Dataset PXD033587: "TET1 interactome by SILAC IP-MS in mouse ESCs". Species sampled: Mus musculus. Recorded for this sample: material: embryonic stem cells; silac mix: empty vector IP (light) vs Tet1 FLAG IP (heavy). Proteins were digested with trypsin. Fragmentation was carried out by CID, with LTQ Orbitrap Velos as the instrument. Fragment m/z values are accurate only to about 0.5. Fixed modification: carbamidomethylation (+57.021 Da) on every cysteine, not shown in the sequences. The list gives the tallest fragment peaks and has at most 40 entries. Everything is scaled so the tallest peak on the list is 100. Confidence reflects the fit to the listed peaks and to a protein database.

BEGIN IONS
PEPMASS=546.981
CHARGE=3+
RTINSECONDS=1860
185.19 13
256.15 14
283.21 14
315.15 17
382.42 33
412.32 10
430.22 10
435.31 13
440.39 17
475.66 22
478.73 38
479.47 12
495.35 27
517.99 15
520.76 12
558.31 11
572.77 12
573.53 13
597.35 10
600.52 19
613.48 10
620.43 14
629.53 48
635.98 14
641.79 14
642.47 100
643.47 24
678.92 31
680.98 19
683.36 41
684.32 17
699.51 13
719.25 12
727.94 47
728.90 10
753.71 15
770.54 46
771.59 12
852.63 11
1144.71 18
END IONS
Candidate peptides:
1) LAALADQWQFLVQK[Label:13C(6)15N(2)]	0.99
Chemical formula: C71[13C]6H119N17[15N]2O20
Theoretical neutral mass: 1637.9021 Da
Explained intensity: 73%
Neutral mass: 1637.921 Da
Order not shown by the fragments: L1-A2, D6-Q7, Q13-K14
Fragment assignments: 283.21 [y2], 382.42 [y3], 495.35 [y4], 642.47 [y5], 770.54 [y6], 478.73 [y7^2], 600.52 [y9^2], 635.98 [y10^2], 727.94 [y12^2], 185.19 [b2], 256.15 [b3], 440.39 [b5], 683.36 [b7], 435.31 [b8^2], 1144.71 [b10], 572.77 [b10^2], 629.53 [b11^2], 678.92 [b12^2], 620.43 [b11-H2O^2], 412.32 [a5], 643.47 [y5 13C], 684.32 [b7 13C], 771.59 [y6 13C]